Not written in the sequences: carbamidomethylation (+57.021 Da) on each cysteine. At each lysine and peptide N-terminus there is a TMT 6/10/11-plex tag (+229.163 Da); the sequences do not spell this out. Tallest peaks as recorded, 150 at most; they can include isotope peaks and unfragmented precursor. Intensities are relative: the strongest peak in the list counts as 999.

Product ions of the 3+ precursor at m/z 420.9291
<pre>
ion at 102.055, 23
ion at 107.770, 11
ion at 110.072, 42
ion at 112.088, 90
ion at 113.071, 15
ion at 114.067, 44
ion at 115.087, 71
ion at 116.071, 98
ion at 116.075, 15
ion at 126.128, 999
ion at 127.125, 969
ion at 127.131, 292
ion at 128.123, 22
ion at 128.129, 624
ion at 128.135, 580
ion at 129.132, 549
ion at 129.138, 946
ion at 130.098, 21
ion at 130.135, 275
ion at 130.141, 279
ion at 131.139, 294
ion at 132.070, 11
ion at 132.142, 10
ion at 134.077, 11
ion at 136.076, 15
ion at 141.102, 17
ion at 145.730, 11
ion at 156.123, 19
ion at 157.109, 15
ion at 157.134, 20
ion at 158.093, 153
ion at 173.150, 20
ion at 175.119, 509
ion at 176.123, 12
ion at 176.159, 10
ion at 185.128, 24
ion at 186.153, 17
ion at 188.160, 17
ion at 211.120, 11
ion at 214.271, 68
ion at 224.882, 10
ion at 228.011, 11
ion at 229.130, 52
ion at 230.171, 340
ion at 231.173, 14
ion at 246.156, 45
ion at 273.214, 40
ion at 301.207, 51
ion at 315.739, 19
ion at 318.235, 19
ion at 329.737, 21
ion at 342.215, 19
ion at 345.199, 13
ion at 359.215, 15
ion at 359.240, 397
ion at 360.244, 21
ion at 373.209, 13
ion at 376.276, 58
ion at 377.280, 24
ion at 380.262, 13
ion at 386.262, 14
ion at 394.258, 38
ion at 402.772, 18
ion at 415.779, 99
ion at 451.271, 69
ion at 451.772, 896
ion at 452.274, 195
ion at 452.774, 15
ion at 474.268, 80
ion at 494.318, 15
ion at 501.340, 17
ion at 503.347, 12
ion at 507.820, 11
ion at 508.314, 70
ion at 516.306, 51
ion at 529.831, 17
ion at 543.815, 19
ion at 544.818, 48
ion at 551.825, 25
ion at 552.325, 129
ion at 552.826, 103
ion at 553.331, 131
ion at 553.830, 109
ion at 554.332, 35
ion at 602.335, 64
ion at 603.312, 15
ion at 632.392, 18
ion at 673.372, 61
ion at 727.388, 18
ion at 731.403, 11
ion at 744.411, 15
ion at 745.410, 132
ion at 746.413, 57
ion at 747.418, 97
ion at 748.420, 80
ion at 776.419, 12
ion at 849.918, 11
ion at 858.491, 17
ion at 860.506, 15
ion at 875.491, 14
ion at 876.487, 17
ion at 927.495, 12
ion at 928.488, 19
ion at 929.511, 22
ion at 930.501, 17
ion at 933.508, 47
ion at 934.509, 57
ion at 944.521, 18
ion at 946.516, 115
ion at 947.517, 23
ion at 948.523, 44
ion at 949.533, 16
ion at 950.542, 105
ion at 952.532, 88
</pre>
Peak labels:
imm(E): 102.055
imm(R-NH3): 112.088
reporter ion: 126.128
reporter ion: 127.125
reporter ion: 127.131
reporter ion: 128.123
reporter ion: 128.129
reporter ion: 128.135
reporter ion: 129.132
reporter ion: 129.138
reporter ion: 130.135
reporter ion: 130.141
reporter ion: 131.139
reporter ion isotope: 132.142
y1-H2O: 157.109
internal LA-CO: 157.134
y1-NH3: 158.093
y1: 175.119
y1 isotope: 176.123
internal LA: 185.128
y2-NH3: 229.130
cleaved tag: 230.171
cleaved tag isotope: 231.173
y2: 246.156
a1: 273.214
b1: 301.207
b2 2+: 329.737
y3-NH3: 342.215
y3: 359.240
y3 isotope: 360.244
b3 2+: 394.258
b4 2+: 451.772
b4 2+ isotope: 452.274
b4 2+ 2nd isotope: 452.774
y4: 474.268
b5 2+: 508.314
internal KED: 602.335
y5: 603.312
Best match: AKEDLAR
Confidence in the match: 99%
PTMs: only the fixed ones; Molecular formula: C49[13C]8H99N13[15N]2O16; Calculated monoisotopic mass: 1259.7603 Da; Neutral mass: 1259.765 Da; Residues the ladder does not order: none

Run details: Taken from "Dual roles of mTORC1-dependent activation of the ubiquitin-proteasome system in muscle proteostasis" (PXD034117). Taxonomy: Mus musculus. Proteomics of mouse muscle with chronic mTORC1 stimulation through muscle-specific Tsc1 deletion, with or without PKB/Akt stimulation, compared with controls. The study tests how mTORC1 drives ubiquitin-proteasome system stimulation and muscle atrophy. Conditions of this sample: material: skeletal muscle. The protein sample was treated with trypsin for digestion. Instrument | Q Exactive HF.